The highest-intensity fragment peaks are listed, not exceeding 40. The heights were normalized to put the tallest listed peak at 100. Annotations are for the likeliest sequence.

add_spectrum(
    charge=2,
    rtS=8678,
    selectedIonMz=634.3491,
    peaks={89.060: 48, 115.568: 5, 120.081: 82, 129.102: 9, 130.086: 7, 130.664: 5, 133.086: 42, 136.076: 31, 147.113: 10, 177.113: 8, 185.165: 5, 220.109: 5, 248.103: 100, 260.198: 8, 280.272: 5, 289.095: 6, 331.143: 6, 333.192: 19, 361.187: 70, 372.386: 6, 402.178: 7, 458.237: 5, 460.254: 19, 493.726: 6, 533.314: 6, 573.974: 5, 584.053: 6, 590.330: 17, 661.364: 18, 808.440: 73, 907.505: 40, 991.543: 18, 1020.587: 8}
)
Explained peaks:
y1 +K 147.113
y2 +L 260.198
y4 +C[+57.0215]L 533.314
y5 +G 590.330
y6 +A 661.364
y7 +F 808.440
y8 +V 907.505
y9 +L 1020.587
b2 +[+43.0058]-GF 248.103
b3 +L 361.187
b4 +V 460.254
y1-H2O 129.102
y1-NH3 130.086
a2 220.109
a3 333.192
internal AGC[+57.0215] 289.095
internal GC[+57.0215]L 331.143
internal AGC[+57.0215]L 402.178
F immonium 120.081
Ranking: {"[+43.0058]-GFLVFAGC[+57.0215]LLK": "85%"}
Share of listed intensity explained: 72%
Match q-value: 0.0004
From protein: D-beta-hydroxybutyrate dehydrogenase, mitochondrial (Bdh1, P29147)
Location: 79-89
Protein's organism: Rattus norvegicus
Precursor neutral mass: 1266.684 Da
Order taken from the database: G1-F2, C8-L9

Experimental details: Species sampled: Rattus norvegicus. NGF-differentiated PC12 cells were lysed in 8 M urea, reduced, alkylated and digested with trypsin/Lys-C; phosphopeptides were enriched with TiO2. Nano-LC on a PepMap C18 column, 180 min gradient, Q Exactive, label-free quantification. Digestion enzyme: trypsin. The mass spectrometer used for acquisition was Q Exactive.